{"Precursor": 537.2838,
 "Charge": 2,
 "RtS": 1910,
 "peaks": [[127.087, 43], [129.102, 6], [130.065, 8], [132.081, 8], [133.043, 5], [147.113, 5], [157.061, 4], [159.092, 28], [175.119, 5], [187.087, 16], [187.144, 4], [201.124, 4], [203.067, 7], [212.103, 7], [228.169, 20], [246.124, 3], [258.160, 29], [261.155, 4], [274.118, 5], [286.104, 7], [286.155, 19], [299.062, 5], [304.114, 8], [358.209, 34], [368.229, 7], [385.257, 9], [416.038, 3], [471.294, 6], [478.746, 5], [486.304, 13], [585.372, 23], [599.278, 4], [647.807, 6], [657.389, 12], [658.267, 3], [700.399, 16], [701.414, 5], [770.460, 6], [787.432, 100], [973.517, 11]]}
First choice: SDTLWIPNK (0.99)
Formula: C49H76N12O15 | Explained intensity: 22% | Species: Equus caballus | Stretches of unproven order: S1-D2, L4-W5
Explained peaks: y(1)-18 129.102, y(1) 147.113, immonium W 159.092, b(2) 203.067, y(2) 261.155, b(3)-18 286.104, b(3) 304.114, y(3) 358.209, y(4) 471.294, y(6) 770.460
Likely also present: VWSDVTPLR, 2+, precursor 536.79. Ions: y(1) 175.119, b(2) 286.155, y(3) 385.257, y(4) 486.304, y(5) 585.372, y(6) 700.399, y(7) 787.432, y(8) 973.517

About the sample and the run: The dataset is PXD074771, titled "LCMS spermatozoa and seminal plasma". Organism: Equus caballus. Conditions of this sample: material: seminal plasma. Proteolysis: trypsin. Acquisition: HCD on Q Exactive HF.